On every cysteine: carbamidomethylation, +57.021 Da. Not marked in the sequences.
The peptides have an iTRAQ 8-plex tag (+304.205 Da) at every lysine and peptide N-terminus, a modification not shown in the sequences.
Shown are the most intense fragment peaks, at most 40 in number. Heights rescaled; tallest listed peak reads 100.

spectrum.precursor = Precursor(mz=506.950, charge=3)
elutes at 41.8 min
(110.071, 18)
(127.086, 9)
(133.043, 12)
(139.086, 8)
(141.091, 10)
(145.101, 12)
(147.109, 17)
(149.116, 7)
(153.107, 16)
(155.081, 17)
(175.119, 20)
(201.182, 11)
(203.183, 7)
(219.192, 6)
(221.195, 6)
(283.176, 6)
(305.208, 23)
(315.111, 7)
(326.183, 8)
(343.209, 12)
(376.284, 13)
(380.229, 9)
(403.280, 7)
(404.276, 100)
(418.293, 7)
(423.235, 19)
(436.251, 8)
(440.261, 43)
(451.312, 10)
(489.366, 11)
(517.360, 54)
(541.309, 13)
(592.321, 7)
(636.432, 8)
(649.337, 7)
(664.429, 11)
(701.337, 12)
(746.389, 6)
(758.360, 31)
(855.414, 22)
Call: VLFPGCTPPAR (prob. 0.99)
Mods: only the fixed ones
Formula: C62[13C]7H111N18[15N]O17S
Calculated mass: 1517.8331 Da
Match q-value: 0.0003
Precursor neutral mass: 1517.828 Da
Stretches of unproven order: P9-A10
Interpreted peaks: PG-CO internal at 127.086 | immonium C(cam) at 133.043 | PG internal at 155.081 | y1 at 175.119 | PGC internal at 315.111 | y3-NH3 at 326.183 | y3 at 343.209 | a1 at 376.284 | b1 at 404.276 | y4-NH3 at 423.235 | y4 at 440.261 | a2 at 489.366 | b2 at 517.360 | y5 at 541.309 | a3 at 636.432 | b3 at 664.429 | y6 at 701.337 | y7 at 758.360 | y8 at 855.414

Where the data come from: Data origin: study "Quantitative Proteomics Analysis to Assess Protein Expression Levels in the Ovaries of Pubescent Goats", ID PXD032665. Organism: Capra hircus. Sample conditions: strain: Anhui white goat; material: ovary; itraq mix: prepubertal and pubertal ovaries. For digestion, trypsin was used. Analysis was carried out on Q Exactive HF.